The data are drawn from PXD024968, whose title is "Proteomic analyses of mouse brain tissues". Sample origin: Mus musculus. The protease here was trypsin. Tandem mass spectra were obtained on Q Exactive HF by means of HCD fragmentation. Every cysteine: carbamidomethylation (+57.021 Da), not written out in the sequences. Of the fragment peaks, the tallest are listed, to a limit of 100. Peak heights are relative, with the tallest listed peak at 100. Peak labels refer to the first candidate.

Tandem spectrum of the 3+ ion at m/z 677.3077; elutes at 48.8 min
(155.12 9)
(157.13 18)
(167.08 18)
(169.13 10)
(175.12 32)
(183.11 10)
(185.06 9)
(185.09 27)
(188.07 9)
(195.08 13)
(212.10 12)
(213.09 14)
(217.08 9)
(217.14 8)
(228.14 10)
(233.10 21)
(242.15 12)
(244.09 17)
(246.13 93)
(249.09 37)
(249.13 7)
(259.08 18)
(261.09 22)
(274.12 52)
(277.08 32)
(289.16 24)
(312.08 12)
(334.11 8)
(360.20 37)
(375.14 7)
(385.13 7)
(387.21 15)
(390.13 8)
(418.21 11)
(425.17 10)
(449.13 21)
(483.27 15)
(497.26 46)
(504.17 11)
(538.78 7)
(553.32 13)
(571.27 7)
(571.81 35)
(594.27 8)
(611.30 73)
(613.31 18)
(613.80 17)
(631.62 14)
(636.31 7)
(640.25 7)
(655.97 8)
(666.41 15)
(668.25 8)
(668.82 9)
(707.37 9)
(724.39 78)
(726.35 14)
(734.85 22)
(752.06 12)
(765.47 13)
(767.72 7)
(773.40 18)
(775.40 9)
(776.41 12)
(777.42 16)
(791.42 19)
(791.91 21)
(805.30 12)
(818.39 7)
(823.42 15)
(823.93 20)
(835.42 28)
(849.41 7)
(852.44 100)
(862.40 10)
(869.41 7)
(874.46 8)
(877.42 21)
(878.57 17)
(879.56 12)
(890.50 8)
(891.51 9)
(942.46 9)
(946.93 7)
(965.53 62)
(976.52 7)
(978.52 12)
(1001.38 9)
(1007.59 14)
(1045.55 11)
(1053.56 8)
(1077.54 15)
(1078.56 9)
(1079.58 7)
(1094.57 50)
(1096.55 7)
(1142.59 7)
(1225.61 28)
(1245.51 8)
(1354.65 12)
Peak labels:
y1: 175.12
y2: 289.16
y3: 360.20
y4: 497.26
y4(2+): 249.13
y5: 611.30
y6: 724.39
y7: 852.44
y8: 965.53
y8(2+): 483.27
y9: 1094.57
y10: 1225.61
y10(2+): 613.31
y11: 1354.65
y12(2+): 734.85
y15(2+): 877.42
b2: 277.08
b3: 334.11
b4: 449.13
b7: 805.30
y5-NH3: 594.27
y6-NH3: 707.37
y7-NH3: 835.42
y7-NH3(2+): 418.21
y9-NH3: 1077.54
y9-H2O(2+): 538.78
y11-H2O(2+): 668.82
b2-CH4SO: 213.09
b2-H2O: 259.08
b4-CH4SO: 385.13
b9-CH4SO: 1001.38
a2: 249.09
precursor-CH4SO(3+): 655.97
internal LN: 228.14
internal EM-CO: 233.10
internal IQ: 242.15
internal NE: 244.09
internal EM: 261.09
internal NEM: 375.14
internal EME: 390.13
internal NEME: 504.17
Proposed peptide: M[+15.9949]EGDLNEMEIQLNHANR [almost certain]
Chemical formula: C81H132N26O31S2
Share of listed intensity explained: 54%
Backbone bonds with an ion: 15 of 16
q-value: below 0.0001
Order not shown by the fragments: M1-E2